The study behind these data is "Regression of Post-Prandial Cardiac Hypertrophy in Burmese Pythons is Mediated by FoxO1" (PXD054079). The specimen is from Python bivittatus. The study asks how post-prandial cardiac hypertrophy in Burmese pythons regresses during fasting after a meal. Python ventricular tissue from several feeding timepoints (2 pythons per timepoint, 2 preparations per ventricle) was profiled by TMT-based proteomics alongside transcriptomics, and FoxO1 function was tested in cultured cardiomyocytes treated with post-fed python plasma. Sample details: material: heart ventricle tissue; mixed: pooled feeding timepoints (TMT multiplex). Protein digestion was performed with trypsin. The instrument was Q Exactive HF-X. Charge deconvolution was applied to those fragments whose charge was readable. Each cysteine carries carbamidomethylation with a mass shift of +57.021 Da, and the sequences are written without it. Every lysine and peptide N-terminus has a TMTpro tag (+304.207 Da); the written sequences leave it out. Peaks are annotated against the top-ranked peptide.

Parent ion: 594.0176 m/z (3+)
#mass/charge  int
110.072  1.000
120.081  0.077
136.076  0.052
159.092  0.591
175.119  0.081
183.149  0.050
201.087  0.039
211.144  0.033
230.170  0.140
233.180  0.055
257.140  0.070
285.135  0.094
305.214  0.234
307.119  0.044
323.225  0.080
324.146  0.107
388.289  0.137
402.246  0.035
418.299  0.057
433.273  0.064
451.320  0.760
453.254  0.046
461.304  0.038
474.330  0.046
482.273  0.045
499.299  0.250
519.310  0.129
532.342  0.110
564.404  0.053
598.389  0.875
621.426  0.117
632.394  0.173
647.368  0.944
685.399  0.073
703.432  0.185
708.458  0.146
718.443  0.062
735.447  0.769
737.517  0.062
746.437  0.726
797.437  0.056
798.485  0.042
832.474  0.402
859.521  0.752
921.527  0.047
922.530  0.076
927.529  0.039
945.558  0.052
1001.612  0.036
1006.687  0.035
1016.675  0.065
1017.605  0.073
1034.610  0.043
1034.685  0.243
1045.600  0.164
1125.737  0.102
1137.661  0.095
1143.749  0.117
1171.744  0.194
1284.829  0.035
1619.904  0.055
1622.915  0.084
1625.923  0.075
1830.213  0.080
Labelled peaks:
  110.072 immonium H
  120.081 immonium F
  159.092 immonium W
  257.140 internal-HF-28
  285.135 internal-HF
  305.214 tag ion
  324.146 internal-WH
  433.273 b2
  451.320 y1
  532.342 b3
  598.389 y2
  647.368 b4
  718.443 a5
  735.447 y3
  746.437 b5
  859.521 b6
  921.527 y4
  1017.605 a7
  1034.610 y5
  1045.600 b7
Potential peptides:
1. AGVDVLWHFK [0.99]
Chemical formula: C73[13C]14H132N16[15N]4O19
Precursor error: -1.1 ppm
Matched intensity: 65%
Species: Python bivittatus
Measured neutral mass: 1779.031 Da
Peptide ends: one end was not made by the enzyme
Residues whose order the peaks leave open: A1-G2